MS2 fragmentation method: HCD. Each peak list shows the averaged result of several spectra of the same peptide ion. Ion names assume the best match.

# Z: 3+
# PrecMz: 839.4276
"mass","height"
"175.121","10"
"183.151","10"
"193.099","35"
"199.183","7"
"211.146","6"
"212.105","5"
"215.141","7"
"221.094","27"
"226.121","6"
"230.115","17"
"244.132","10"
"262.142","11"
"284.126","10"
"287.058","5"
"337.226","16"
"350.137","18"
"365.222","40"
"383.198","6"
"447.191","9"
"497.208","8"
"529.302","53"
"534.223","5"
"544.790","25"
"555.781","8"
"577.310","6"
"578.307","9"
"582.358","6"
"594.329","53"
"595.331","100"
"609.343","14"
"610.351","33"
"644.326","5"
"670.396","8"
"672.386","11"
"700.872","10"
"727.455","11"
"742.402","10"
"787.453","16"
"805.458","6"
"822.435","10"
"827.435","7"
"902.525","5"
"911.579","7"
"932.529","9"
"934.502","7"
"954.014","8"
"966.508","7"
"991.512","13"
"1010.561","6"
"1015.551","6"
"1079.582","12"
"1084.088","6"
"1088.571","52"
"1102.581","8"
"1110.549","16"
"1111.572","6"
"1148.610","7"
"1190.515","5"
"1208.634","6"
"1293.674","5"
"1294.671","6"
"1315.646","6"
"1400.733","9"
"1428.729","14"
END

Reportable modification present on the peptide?
Reportable modification: yes; a sodium ion in place of a proton on D7.

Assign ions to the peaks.
ion	m/z
y(2) +DK	262.142
y(5) +PAV	529.302
y(7) +YI	805.458
y(8) +E	934.502
y(9) +G	991.512
y(10) +P	1088.571
y(10)²⁺	544.790
y(18)²⁺	954.014
y(19)²⁺ +I	1010.561
y(20)²⁺ +F	1084.088
y(21)²⁺ +E	1148.610
b(2) +GY	221.094
b(3) +E	350.137
b(4) +F	497.208
b(12)	1315.646
b(13) +I	1428.729
y(2)-H2O	244.132
y(7)-H2O	787.453
a(2)	193.099
a(13)	1400.733
int. PGE	284.126
int. PAVD	383.198
int. PGEY	447.191

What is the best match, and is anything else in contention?
#1 GYEFINDIKGGVIPGEYIPAVDK with a sodium ion in place of a proton (+21.982 Da); the site is not settled: 0.99

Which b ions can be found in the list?
b2, b3, b4, b12 and b13.

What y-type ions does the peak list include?
y2, y5, y7, y8, y9, y10, y18, y19, y20 and y21.

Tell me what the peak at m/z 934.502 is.
The ion y(8) accounts for m/z 934.502: the last 8 residues (EYIPAVDK), charge 1+.